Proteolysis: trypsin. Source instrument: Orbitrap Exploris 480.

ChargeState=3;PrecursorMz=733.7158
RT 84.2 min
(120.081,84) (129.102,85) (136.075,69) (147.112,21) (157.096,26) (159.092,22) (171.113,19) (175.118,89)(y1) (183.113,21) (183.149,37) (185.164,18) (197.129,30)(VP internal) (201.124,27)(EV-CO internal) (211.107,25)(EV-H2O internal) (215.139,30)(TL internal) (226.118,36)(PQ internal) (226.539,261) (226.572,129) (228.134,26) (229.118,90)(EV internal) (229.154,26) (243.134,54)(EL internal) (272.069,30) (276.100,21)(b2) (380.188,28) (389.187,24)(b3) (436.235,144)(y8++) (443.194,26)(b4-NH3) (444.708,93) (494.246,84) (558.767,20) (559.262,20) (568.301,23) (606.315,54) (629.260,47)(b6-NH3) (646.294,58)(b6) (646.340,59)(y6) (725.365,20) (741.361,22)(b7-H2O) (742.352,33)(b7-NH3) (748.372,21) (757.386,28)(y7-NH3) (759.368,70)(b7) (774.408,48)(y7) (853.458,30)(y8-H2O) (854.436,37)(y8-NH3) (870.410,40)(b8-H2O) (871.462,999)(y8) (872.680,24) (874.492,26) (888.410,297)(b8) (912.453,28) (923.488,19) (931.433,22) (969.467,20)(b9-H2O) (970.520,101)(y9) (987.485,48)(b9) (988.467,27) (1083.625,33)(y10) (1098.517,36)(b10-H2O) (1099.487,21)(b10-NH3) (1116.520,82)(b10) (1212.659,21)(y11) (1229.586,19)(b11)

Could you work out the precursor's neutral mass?
Applying (m/z − 1.00728) × 3 yields 2198.126 Da.

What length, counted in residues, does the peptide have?
The peptide is 20 residues long.

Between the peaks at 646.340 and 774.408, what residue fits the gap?
A residue mass of 128.059, that of glutamine (Q), matches the observed gap of 128.068.

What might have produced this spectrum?
QM(ox)IAGELEVELVPQGTLAER [very high]

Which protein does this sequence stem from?
3-oxoacid CoA-transferase, A subunit (Ferpe_0536, H9UAY1), residues 85 to 104.